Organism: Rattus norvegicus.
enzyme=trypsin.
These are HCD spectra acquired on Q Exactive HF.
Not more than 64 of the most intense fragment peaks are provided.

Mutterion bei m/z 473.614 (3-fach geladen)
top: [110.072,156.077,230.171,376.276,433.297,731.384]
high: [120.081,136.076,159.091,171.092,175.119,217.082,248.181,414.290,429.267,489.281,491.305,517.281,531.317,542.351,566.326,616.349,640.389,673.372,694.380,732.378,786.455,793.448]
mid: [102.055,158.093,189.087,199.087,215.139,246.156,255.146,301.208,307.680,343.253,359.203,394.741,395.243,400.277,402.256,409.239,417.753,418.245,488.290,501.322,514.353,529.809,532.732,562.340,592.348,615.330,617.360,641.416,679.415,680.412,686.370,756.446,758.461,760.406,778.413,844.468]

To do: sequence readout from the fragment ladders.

Since the precursor at m/z 473.614 has charge 3+, its neutral mass is 1417.820 Da.

The y ions, taken from the C-terminus, build up from water plus a proton (19.018):
y1 376.276: +357.258 = K(+229.16)
y2 491.305: +115.029 = D
y3 562.340: +71.035 = A
y5 778.413: +216.073 = perhaps D + T, or E + S (order unknown)
Delta (MH+ - last y): 640.41 = a gap, not read here

b ions: N-terminus first, starting mass one proton (1.007):
b1 301.208: +300.201 = A with the terminal +229.16
b2 429.267: +128.059 = Q
b3 542.351: +113.084 = L/I
b4 641.416: +99.065 = V
b5 756.446: +115.030 = D

Given the precursor mass, the b ion at 756.446 and the y ion at 562.340 break bonds that are 101.05 apart: T

The match is the peptide (tmt)-AQLVDTADK(tmt). Its calculated mass is 1417.818 Da. Note that the steps do not separate L from I.

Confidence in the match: 99%
Peaks accounted for: 376.276 y1, 491.305 y2, 246.156 y2^2, 562.340 y3, 778.413 y5, 301.208 b1, 429.267 b2, 542.351 b3, 641.416 b4, 756.446 b5, 760.406 y5-H2O, 514.353 a3, 230.171 cleaved tag